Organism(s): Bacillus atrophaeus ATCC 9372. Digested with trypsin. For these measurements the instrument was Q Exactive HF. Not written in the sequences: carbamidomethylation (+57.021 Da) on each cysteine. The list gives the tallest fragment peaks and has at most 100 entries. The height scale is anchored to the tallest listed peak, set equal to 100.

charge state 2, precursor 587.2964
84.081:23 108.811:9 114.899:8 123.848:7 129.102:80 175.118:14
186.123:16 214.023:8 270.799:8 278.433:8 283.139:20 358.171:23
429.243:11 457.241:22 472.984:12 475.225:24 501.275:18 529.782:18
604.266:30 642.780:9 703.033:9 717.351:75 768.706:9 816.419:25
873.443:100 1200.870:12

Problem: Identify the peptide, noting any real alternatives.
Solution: DGKGVLENGER
Conf.: confident

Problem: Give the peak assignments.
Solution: 175.118 (y1); 475.225 (y4); 604.266 (y5); 717.351 (y6); 816.419 (y7); 873.443 (y8); 501.275 (y9^2+); 529.782 (y10^2+); 358.171 (b4); 457.241 (b5); 283.139 (b3-H2O); 429.243 (a5); 186.123 (int GK); 84.081 (Imm-K-NH3)

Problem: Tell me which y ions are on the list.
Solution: y1, y4, y5, y6, y7, y8, y9 and y10.

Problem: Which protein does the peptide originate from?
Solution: Isoleucine--tRNA ligase (ileS, A0ABM5LW45), residues 217 to 227.

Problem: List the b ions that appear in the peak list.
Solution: b4 and b5.